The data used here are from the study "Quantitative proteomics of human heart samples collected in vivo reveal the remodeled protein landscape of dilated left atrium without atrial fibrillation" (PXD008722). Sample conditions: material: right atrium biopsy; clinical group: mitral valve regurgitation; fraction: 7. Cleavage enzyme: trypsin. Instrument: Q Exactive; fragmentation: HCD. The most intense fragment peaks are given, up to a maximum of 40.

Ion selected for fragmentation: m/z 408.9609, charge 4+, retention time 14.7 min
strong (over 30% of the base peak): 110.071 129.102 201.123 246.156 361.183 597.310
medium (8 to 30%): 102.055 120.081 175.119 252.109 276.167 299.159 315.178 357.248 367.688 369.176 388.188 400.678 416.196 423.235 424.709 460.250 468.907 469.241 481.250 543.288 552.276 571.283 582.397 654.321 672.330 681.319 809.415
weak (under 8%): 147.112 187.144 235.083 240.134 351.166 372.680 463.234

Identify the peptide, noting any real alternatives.
* DIRGETLNHHVN[Deamidated]AR	0.99

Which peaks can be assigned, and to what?
102.055 immonium E, 110.071 immonium H, 175.119 y1, 201.123 a2, 246.156 y2, 252.109 NH internal, 299.159 y5²⁺, 361.183 y3, 367.688 y6²⁺, 416.196 y7-NH3²⁺, 424.709 y7²⁺, 460.250 y4, 468.907 y12³⁺, 469.241 y12³⁺ isotope, 481.250 y8²⁺, 543.288 a5, 571.283 b5, 597.310 y5, 654.321 b6-H2O, 672.330 b6